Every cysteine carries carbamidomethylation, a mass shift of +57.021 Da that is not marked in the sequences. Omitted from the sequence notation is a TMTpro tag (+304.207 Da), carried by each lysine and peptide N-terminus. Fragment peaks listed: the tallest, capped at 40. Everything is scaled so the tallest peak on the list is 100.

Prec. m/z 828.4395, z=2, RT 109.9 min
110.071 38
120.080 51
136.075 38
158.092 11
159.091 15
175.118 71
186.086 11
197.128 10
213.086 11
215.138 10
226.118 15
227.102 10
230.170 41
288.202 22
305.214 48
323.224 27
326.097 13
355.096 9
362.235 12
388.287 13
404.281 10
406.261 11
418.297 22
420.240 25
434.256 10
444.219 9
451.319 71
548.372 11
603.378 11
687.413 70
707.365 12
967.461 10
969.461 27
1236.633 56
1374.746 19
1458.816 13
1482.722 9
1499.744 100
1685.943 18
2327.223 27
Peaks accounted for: y1 at 175.12, y6 at 687.41, y10 at 1236.63, b1 at 420.24, b3 at 707.37, b5 at 969.46, y1-NH3 at 158.09, y4-NH3 at 444.22, imm. F at 120.08, imm. W at 159.09, intact tag at 305.21
Top candidate: DWTFDLLTGQR
Certainty: strong
Formula: C69[13C]7H115N17[15N]2O22
Share of listed intensity explained: 39%
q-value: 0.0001
Neutral mass: 1654.864 Da
Order not shown by the fragments: W2-T3, F4-D5, L6-Q10

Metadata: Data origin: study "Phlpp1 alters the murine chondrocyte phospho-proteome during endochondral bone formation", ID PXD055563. The analysed material came from Mus musculus. The protease used was trypsin. Measured on Orbitrap Fusion Lumos.